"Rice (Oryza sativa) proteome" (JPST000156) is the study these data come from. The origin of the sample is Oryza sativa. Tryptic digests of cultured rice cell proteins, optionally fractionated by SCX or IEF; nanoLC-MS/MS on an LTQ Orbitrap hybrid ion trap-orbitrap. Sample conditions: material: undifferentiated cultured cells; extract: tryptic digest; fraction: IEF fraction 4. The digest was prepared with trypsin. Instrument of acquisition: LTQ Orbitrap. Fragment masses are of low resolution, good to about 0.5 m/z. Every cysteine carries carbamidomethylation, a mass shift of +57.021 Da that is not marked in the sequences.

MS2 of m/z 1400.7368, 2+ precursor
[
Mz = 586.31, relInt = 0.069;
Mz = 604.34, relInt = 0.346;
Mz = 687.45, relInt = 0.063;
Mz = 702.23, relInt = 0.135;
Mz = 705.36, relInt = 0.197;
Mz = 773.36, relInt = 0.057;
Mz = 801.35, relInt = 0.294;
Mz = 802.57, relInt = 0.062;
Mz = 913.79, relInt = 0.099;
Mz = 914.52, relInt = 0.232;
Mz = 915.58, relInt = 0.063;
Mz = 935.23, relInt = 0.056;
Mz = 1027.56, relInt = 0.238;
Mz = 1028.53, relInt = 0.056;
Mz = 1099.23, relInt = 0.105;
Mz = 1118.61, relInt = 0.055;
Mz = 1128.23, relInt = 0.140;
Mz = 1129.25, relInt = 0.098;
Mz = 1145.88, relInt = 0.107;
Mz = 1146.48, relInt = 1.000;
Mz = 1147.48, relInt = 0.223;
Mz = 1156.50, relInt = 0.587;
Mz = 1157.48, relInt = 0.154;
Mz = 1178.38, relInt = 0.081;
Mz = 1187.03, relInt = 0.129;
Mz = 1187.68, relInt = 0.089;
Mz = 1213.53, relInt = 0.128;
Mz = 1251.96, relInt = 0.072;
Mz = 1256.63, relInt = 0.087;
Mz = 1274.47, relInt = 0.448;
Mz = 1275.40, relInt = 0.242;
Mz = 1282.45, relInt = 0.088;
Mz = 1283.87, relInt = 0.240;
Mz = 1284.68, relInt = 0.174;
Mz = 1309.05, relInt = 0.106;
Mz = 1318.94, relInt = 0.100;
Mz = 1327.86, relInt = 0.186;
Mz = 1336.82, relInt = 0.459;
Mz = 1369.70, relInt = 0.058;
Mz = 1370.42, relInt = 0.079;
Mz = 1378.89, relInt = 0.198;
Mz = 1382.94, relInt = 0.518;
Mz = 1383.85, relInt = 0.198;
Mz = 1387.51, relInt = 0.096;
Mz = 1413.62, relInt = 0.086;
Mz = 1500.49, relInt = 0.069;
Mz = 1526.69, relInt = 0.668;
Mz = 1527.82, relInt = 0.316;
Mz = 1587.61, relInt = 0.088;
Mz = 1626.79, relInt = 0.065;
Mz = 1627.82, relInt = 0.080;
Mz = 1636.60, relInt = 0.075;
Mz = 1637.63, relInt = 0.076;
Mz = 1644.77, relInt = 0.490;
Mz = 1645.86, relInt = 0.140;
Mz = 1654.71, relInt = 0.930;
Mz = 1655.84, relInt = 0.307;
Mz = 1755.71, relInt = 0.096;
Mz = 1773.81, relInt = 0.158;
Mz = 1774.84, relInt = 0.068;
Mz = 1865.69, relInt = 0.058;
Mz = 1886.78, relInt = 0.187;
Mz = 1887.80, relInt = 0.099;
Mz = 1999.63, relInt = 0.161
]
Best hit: ALNEHHVLLEGSLLKPNMVTPGSESK
Confidence: confident, 99%
Competing matches: none close
Theoretical neutral mass: 2799.4589 Da | Share of listed intensity explained: 76%
Peak annotations: 604.34 -> y6; 705.36 -> y7; 935.23 -> y9; 1146.48 -> y11; 1274.47 -> y12; 1387.51 -> y13; 1500.49 -> y14; 1587.61 -> y15; 1644.77 -> y16; 1773.81 -> y17; 1886.78 -> y18; 1118.61 -> y21^2+; 1187.03 -> y22^2+; 1251.96 -> y23^2+; 1309.05 -> y24^2+; 702.23 -> b6; 801.35 -> b7; 914.52 -> b8; 1027.56 -> b9; 1156.50 -> b10; 1213.53 -> b11; 1413.62 -> b13; 1526.69 -> b14; 1654.71 -> b15; 1865.69 -> b17; 1099.23 -> b20^2+; 1327.86 -> b25^2+; 586.31 -> y6-H2O; 1256.63 -> y12-H2O; 1369.70 -> y13-H2O; 1370.42 -> y13-NH3; 1627.82 -> y16-NH3; 1755.71 -> y17-H2O; 1282.45 -> b12-H2O; 773.36 -> a7; 915.58 -> b8 isotope; 1028.53 -> b9 isotope; 1147.48 -> y11 isotope; 1157.48 -> b10 isotope; 1275.40 -> y12 isotope; 1527.82 -> b14 isotope; 1645.86 -> y16 isotope; 1655.84 -> b15 isotope; 1774.84 -> y17 isotope; 1887.80 -> y18 isotope